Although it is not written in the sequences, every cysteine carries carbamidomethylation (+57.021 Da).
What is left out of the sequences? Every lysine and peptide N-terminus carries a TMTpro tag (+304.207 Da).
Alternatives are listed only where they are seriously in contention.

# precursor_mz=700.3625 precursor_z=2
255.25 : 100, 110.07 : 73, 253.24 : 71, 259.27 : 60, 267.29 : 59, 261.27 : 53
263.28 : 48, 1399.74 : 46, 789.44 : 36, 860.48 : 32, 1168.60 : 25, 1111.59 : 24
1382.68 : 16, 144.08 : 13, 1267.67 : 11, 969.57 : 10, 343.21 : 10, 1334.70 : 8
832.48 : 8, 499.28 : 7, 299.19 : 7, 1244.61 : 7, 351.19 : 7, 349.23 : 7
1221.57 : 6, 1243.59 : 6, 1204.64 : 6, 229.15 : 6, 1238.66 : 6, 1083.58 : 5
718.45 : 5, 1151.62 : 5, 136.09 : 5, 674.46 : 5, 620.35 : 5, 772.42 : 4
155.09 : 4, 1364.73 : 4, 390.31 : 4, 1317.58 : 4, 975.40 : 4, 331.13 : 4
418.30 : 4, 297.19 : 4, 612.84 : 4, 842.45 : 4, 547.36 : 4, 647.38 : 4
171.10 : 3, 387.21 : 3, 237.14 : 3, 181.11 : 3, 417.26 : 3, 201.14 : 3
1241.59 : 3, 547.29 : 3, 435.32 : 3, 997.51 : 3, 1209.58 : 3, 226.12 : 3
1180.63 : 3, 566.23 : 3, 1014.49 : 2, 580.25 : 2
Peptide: LQQDAHNGVN
Match probability: 0.98
Also possible: none in contention
Calculated monoisotopic mass: 1398.7176 Da
Intensity explained: 26%
Backbone bonds with an ion: 6 of 9
Measured neutral mass: 1398.710 Da
Peptide ends: one end was not made by the enzyme
Peak assignments:
110.07: H immonium
390.31: a1
418.30: b1
547.29: b7-H2O(2+)
772.42: b4-NH3
789.44: b4
832.48: a5
860.48: b5
1083.58: a7
1111.59: b7
1168.60: b8
1267.67: b9

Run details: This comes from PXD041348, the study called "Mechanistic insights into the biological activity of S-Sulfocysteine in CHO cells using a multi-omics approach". The biological source of the sample is Cricetulus griseus. Sample conditions: run type: fraction series; strain: CHO-K1 GS; material: cells; extract: tryptic peptides, high pH reversed-phase fraction; fraction: fraction 1. The proteins had been digested by trypsin. The peptides were measured on timsTOF Pro.